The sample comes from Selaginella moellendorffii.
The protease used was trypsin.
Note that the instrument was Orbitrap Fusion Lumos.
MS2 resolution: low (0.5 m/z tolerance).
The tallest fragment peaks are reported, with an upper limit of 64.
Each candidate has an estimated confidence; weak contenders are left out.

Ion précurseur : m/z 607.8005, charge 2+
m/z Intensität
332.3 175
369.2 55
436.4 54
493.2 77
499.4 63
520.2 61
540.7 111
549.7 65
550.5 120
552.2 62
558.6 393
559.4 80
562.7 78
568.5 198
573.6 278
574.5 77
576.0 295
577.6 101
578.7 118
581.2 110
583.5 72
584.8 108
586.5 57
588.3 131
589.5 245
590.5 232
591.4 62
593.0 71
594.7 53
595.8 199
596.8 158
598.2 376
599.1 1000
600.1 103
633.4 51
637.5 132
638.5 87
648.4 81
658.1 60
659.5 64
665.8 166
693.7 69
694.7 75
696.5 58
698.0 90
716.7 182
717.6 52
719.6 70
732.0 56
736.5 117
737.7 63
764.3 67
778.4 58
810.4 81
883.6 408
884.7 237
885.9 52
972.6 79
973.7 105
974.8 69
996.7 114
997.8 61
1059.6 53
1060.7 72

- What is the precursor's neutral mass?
  Taking the proton mass 1.00728 off the m/z and then multiplying by 2 gives 1213.586 Da.

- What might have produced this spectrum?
  M[Oxidation]AIFVM[Oxidation]SANAK (confidence 99%)

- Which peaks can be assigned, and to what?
  332.3 -> b(3) or y(3), 550.5 -> a(5), 599.1 -> p-H2O(2+), 637.5 -> y(6), 719.6 -> y(7)-NH3, 736.5 -> y(7), 737.7 -> y(7) M+1, 883.6 -> y(8), 884.7 -> y(8) M+1, 996.7 -> y(9), 997.8 -> y(9) M+1

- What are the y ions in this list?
  y6, y7, y8 and y9.